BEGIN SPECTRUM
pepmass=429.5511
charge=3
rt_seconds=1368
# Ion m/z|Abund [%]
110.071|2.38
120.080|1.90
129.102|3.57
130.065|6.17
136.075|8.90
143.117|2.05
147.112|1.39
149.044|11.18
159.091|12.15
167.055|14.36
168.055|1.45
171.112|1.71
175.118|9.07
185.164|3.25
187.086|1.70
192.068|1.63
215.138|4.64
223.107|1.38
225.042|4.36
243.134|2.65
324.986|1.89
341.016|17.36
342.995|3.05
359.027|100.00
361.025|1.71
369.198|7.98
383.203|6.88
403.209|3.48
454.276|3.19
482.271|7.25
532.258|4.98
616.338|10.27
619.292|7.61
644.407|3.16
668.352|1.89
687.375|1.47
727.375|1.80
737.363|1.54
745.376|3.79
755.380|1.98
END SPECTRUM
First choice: RPEVWSYGHR (very high)
Formula: C58H83N19O15; Precursor mass error: -0.1 ppm; Bond coverage: 6 of 9; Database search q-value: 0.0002; Observed mass: 1285.631 Da
Assigned peaks:
m/z 159.09: W immonium
m/z 175.12: y1
m/z 136.08: Y immonium
m/z 369.20: y3
m/z 619.29: y5
m/z 482.27: b4
m/z 383.20: b3
m/z 532.26: y4
m/z 454.28: a4
m/z 110.07: H immonium
m/z 755.38: b6
m/z 668.35: b5
m/z 737.36: b6-18

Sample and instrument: The peptides result from digestion with trypsin. The measurements were made on Q Exactive HF.